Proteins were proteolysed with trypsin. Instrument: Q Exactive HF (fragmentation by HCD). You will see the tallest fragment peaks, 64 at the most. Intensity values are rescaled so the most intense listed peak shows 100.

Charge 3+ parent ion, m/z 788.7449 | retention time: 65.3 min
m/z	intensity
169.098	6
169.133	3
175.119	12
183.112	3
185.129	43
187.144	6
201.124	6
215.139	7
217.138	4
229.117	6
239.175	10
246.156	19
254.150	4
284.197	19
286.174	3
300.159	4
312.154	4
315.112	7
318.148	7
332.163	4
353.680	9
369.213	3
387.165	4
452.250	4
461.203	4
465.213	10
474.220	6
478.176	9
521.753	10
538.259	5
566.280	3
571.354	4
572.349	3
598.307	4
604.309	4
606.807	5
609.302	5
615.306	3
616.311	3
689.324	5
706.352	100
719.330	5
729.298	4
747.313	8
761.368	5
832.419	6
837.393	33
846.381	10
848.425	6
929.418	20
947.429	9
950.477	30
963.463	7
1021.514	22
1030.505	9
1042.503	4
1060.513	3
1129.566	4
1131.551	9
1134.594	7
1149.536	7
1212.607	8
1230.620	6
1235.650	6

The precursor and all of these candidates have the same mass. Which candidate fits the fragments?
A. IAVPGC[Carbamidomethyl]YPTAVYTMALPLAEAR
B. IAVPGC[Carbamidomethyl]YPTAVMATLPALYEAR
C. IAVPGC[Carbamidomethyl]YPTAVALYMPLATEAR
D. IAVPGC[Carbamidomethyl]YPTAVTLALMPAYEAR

Choice D (IAVPGC[Carbamidomethyl]YPTAVTLALMPAYEAR). Counting the matched b and y ions gives 9 for A, 10 for B, 9 for C and 18 for D.

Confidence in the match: firm, 99%
Identified fragments: 169.098 int. PA; 175.119 y1; 183.112 int. VT-H2O; 185.129 b2; 187.144 int. TL-CO; 201.124 int. VT; 215.139 int. TL; 246.156 y2; 254.150 int. VPG; 284.197 b3; 286.174 int. TLA; 315.112 int. PGC[Carbamidomethyl]; 332.163 int. PAY; 353.680 y6²⁺; 369.213 int. PTAV; 461.203 int. PAYE; 478.176 int. PGC[Carbamidomethyl]Y; 538.259 y4; 598.307 b6; 609.302 y5; 689.324 y6-NH3; 706.352 y6; 761.368 b7; 837.393 y7; 950.477 y8; 1021.514 y9; 1030.505 b10; 1129.566 b11; 1134.594 y10; 1212.607 b12-H2O; 1230.620 b12; 1235.650 y11